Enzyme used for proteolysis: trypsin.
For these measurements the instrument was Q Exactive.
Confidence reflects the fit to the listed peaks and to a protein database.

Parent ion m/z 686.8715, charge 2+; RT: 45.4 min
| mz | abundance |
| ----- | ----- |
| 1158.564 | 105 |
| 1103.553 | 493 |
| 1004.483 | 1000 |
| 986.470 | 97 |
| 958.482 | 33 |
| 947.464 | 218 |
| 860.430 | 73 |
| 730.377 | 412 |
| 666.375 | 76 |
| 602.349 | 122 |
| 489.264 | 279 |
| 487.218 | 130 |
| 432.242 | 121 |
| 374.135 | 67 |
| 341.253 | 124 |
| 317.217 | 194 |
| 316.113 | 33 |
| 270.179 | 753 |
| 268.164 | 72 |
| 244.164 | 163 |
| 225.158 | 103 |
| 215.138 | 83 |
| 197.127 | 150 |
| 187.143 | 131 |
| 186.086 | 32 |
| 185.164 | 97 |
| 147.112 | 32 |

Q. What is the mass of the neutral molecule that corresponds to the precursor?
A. 1371.728 Da = 2 × (m/z − 1.00728).

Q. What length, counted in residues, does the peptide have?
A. The peptide is 14 residues long.

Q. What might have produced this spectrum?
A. VGIVGSEELGN(+0.98)GLK
P(correct): 99%

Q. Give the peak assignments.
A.
147.112 → y1+
270.179 → b3+
317.217 → y3+
432.242 → y4+
489.264 → y5+
602.349 → y6+
860.430 → y8+
947.464 → y9+
986.470 → y10-H2O+
1004.483 → y10+
1103.553 → y11+

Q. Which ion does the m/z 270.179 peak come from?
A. That's b3+ at m/z 270.179, in other words the first 3 residues (VGI), charge 1+.

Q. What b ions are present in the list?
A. b3.